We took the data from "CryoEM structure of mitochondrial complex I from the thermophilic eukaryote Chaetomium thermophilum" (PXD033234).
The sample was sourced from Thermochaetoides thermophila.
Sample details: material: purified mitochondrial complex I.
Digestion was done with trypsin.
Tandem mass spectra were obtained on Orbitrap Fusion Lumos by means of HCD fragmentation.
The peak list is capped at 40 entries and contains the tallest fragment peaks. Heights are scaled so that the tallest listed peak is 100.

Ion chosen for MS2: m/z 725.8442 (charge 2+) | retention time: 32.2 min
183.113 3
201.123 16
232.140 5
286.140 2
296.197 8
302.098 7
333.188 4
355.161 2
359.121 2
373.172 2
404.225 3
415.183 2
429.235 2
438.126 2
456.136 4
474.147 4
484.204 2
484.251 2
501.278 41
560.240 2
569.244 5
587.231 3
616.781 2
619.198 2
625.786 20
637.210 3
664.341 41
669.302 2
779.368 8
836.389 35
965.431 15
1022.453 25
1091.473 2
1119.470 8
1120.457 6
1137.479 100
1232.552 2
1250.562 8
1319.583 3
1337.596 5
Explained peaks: 183.113 b_2-H2O, 201.123 b_2, 232.140 y_2, 286.140 internal-IN(+0.98)G, 296.197 b_3-H2O, 302.098 internal-N(+0.98)GE, 333.188 y_3, 359.121 internal-N(+0.98)GEG, 373.172 internal-SIN(+0.98)G, 404.225 y_4, 415.183 internal-IN(+0.98)GE, 429.235 b_4, 484.251 y_5-NH3, 501.278 y_5, 560.240 y_11-H2O++, 569.244 y_11++, 616.781 y_12-H2O++, 625.786 y_12++, 664.341 y_6, 669.302 y_13++, 779.368 y_7, 836.389 y_8, 965.431 y_9, 1022.453 y_10, 1119.470 y_11-H2O, 1120.457 y_11-NH3, 1137.479 y_11, 1232.552 y_12-H2O, 1250.562 y_12, 1319.583 y_13-H2O, 1337.596 y_13
Call: LSIN(+0.98)GEGDYPATGR
Confidence: confident, 99%
PTMs: deamidation on N4
Molecular formula: C61H95N17O24
Calculated mass: 1449.6736 Da
Precursor mass error: +0.2 ppm
Share of listed intensity explained: 94%
Bond coverage: 12 of 13
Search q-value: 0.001
Stretches of unproven order: G13-R14